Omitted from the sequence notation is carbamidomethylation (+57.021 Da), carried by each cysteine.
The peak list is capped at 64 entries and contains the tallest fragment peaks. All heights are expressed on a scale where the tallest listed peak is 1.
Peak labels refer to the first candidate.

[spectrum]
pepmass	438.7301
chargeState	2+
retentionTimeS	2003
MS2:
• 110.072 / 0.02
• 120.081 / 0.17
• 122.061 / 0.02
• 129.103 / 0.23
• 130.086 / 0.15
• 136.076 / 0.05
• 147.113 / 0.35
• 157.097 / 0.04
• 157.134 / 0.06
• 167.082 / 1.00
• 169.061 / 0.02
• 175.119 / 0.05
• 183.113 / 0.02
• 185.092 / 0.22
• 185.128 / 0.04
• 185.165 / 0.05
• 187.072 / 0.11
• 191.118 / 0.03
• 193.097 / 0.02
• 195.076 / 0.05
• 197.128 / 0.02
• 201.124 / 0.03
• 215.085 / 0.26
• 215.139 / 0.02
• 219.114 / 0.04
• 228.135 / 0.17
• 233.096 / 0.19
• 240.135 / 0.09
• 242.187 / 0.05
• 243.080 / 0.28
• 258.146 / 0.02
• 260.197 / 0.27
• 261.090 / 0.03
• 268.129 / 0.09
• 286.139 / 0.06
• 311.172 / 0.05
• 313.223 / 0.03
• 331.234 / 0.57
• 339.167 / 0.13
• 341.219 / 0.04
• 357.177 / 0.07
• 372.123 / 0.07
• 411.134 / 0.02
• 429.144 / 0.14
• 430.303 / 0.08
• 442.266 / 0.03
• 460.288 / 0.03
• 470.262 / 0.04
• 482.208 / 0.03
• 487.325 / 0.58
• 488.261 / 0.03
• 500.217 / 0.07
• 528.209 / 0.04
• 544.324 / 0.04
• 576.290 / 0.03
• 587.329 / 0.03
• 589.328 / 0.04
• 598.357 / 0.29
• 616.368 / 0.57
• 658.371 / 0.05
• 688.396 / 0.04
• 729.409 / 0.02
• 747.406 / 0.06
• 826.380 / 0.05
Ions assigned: 147.113 -> y_1; 260.197 -> y_2; 331.234 -> y_3; 430.303 -> y_4; 487.325 -> y_5; 616.368 -> y_6; 747.406 -> y_7; 261.090 -> b_2; 129.103 -> y_1-H2O; 130.086 -> y_1-NH3; 242.187 -> y_2-H2O; 313.223 -> y_3-H2O; 598.357 -> y_6-H2O; 243.080 -> b_2-H2O; 372.123 -> b_3-H2O; 429.144 -> b_4-H2O; 528.209 -> b_5-H2O; 233.096 -> a_2; 157.097 -> int. GV; 157.134 -> int. AL-CO; 169.061 -> int. EG-H2O; 185.128 -> int. AL; 187.072 -> int. EG; 228.135 -> int. GVA; 268.129 -> int. EGV-H2O; 286.139 -> int. EGV; 341.219 -> int. GVAL; 357.177 -> int. EGVA
Top hit: EMEGVALK
Match confidence: 0.99
Close rivals: none
Modifications: none
Bond coverage: 7 of 7
Protein: Capping protein-inhibiting regulator of actin dynamics (CRACD, Q6ZU35)
Location: 894-901
Species: Homo sapiens
Order taken from the database: none

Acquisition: Sample organism: Homo sapiens. Digestion of the proteins employed trypsin. Method used for fragmentation: HCD.